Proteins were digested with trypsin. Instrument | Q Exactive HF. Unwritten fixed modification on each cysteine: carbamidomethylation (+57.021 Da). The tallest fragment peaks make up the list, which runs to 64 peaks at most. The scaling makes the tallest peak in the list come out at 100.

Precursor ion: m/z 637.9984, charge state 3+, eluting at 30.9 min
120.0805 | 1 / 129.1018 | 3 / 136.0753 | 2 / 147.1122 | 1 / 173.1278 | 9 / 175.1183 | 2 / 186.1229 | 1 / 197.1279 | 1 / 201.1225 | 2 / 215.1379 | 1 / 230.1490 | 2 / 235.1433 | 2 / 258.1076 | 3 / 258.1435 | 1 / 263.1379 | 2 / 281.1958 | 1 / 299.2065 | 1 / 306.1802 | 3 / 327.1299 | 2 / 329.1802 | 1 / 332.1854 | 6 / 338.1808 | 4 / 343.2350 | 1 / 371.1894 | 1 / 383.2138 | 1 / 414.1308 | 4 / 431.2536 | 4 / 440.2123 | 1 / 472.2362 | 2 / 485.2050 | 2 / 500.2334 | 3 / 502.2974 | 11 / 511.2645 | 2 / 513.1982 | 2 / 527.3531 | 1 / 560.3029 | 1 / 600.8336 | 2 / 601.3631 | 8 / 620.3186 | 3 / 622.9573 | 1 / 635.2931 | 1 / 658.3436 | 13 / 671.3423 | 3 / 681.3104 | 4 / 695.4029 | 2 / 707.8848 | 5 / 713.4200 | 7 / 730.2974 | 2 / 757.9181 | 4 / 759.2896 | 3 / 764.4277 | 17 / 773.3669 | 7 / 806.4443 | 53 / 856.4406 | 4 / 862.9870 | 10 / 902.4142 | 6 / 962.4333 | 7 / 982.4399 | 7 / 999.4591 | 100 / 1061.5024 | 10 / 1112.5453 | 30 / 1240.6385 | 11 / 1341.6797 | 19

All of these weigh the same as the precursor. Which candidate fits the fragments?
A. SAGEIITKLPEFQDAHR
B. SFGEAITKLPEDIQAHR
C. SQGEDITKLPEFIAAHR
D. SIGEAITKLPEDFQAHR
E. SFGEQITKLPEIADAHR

Choice D (SIGEAITKLPEDFQAHR).

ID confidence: secure, 99%
Fragment ions: 120.0805 is immonium F; 173.1278 is a2; 175.1183 is y1; 197.1279 is int IT-H2O; 201.1225 is b2; 215.1379 is int IT; 230.1490 is a3; 258.1076 is int GEA; 258.1435 is b3; 343.2350 is int ITK; 371.1894 is int IGEA; 383.2138 is y3; 440.2123 is b5-H2O; 500.2334 is y8²⁺; 658.3436 is y5; 671.3423 is y11²⁺; 773.3669 is y6; 856.4406 is y15²⁺; 902.4142 is y7; 982.4399 is y8-NH3; 999.4591 is y8; 1112.5453 is y9; 1240.6385 is y10; 1341.6797 is y11